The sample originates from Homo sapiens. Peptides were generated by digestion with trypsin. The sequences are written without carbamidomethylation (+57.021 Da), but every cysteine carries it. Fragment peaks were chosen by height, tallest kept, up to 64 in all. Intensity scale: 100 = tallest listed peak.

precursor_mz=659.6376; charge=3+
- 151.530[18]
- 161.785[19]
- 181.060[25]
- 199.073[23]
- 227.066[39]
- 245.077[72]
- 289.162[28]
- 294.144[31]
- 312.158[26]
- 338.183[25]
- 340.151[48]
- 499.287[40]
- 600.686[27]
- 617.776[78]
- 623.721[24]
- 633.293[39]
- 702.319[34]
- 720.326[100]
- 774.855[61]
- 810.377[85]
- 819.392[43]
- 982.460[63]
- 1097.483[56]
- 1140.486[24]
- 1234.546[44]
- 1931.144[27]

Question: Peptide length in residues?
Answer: A total of 18 residues.

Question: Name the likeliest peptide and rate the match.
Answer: EDLAGGSLHDYVSNTENR
Conf.: 99%

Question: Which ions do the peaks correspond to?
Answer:
227.066 → b(2)-H2O
245.077 → b(2)
289.162 → y(2)
338.183 → internal SLH
340.151 → b(3)-H2O
617.776 → y(10)++
633.293 → y(5)
702.319 → y(6)-H2O
720.326 → y(6)
774.855 → y(14)++
810.377 → y(15)++
819.392 → y(7)
982.460 → y(8)
1097.483 → y(9)
1140.486 → b(11)-H2O
1234.546 → y(10)

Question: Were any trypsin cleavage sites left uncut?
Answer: Count: 0.

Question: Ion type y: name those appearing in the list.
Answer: y2, y5, y6, y7, y8, y9, y10, y14 and y15.

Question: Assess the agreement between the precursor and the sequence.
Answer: Calculated m/z 659.6363 implies an error of +1.9 ppm.